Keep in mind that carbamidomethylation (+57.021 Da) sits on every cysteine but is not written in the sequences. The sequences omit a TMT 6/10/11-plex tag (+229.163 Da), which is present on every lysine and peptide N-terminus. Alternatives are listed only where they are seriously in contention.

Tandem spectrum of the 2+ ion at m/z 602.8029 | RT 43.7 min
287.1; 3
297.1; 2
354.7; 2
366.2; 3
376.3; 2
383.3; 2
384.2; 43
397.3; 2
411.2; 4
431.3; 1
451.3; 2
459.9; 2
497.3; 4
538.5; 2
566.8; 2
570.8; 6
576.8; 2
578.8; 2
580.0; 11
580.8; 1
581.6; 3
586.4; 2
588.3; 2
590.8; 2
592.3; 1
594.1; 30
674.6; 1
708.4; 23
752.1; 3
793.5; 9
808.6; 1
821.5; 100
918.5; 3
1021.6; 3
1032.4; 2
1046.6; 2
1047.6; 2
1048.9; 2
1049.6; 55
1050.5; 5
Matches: {"SNYNLPMH": "near certain, 99%"}
Modifications: only the fixed ones
Elemental formula: C50[13C]4H82N13[15N]O15S
Calculated mass: 1203.5909 Da
Share of listed intensity explained: 81%
Source protein: Large ribosomal subunit protein uL4 (RPL4, P36578)
Position in protein: 275-282
Protein's organism: Homo sapiens
Cleavage: one end was not made by the enzyme
Marked peaks:
287.1; 3 = y2
297.1; 2 = n/a
354.7; 2 = n/a
366.2; 3 = y3-H2O
376.3; 2 = n/a
383.3; 2 = n/a
384.2; 43 = y3
397.3; 2 = n/a
411.2; 4 = n/a
431.3; 1 = b2
451.3; 2 = n/a
459.9; 2 = n/a
497.3; 4 = y4
538.5; 2 = n/a
566.8; 2 = n/a
570.8; 6 = n/a
576.8; 2 = n/a
578.8; 2 = n/a
580.0; 11 = n/a
580.8; 1 = n/a
581.6; 3 = n/a
586.4; 2 = n/a
588.3; 2 = n/a
590.8; 2 = n/a
592.3; 1 = n/a
594.1; 30 = p-H2O++
674.6; 1 = n/a
708.4; 23 = b4
752.1; 3 = n/a
793.5; 9 = a5
808.6; 1 = n/a
821.5; 100 = b5
918.5; 3 = b6
1021.6; 3 = a7
1032.4; 2 = n/a
1046.6; 2 = n/a
1047.6; 2 = n/a
1048.9; 2 = n/a
1049.6; 55 = b7
1050.5; 5 = b7 isotope

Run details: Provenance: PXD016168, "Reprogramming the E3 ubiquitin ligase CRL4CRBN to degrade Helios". The analysed material came from Homo sapiens. Enzymatic digestion was performed using trypsin. The instrument was Orbitrap Fusion Lumos, and the fragmentation method was CID. The fragment scans are low resolution (about ±0.5 m/z).